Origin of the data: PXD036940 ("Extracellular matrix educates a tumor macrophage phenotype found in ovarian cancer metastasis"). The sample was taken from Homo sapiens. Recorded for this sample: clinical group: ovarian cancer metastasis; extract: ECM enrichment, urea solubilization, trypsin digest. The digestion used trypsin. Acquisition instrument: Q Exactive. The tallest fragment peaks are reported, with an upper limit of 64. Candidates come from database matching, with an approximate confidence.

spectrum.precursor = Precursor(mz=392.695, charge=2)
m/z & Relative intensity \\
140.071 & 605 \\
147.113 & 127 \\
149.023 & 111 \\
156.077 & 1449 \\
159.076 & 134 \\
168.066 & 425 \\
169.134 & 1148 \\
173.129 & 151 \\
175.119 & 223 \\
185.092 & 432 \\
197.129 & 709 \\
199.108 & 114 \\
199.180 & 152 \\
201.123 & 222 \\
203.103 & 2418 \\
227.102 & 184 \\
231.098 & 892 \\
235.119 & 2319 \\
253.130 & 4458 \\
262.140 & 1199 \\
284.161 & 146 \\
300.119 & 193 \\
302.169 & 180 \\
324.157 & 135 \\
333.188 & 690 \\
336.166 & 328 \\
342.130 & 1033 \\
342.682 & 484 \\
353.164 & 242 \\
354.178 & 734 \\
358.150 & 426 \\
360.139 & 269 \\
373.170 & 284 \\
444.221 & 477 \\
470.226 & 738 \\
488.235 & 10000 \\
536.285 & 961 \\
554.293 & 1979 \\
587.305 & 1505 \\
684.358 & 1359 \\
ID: TESLTPH [95%]
Monoisotopic mass: 783.3763 Da; Matched intensity: 41%; Backbone bonds with an ion: 4 of 6; From protein: Somatomedin-B and thrombospondin type-1 domain-containing protein (SBSPON, Q8IVN8); Residues: 174-180; Organism: Homo sapiens; Order taken from the database: T1-E2, S3-L4
Labelled peaks: y1 156.077; a2 203.103; b2 231.098; y2-18 235.119; y2 253.130; internal-SLT-18 284.161; b3-18 300.119; internal-SLT 302.169; y3-18 336.166; y3 354.178; y5-18 536.285; y5 554.293